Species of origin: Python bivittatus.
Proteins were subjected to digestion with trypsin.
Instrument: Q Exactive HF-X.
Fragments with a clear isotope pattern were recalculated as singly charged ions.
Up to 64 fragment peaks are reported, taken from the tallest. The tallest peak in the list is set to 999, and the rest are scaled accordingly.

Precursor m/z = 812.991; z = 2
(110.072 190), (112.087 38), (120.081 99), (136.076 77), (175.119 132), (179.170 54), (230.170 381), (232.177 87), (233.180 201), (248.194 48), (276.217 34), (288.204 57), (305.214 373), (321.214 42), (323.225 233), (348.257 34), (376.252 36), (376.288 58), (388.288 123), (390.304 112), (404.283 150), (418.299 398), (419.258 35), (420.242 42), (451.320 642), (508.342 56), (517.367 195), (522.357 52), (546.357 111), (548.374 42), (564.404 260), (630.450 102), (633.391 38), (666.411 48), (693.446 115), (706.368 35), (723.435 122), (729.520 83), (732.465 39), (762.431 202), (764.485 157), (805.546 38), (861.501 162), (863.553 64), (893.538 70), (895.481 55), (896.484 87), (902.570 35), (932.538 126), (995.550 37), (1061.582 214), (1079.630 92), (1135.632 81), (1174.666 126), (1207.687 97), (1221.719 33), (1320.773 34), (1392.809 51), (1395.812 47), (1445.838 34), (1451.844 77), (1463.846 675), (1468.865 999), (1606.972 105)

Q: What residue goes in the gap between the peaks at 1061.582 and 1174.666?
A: The residue mass of leucine or isoleucine (L/I) is 113.084, which matches the gap of 113.084.

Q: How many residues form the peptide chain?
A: Length: 9 residues.

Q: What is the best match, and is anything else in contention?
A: [TMTpro]-LQSEVAELK[TMTpro]
Assignment confidence: 0.99

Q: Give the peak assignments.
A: 451.320 = y1 | 418.299 = b1 | 305.214 = whole tag | 564.404 = y2 | 1061.582 = b7 | 762.431 = b4 | 861.501 = b5 | 764.485 = y4 | 932.538 = b6 | 1174.666 = b8 | 693.446 = y3 | 390.304 = a1 | 546.357 = b2 | 1207.687 = y8 | 1079.630 = y7 | 863.553 = y5 | 633.391 = b3

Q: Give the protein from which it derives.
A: IST1 homolog (IST1, A0A9F2QZM5), residues 110 to 118.

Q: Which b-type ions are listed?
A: b1, b2, b3, b4, b5, b6, b7 and b8.

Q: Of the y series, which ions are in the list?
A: y1, y2, y3, y4, y5, y7 and y8.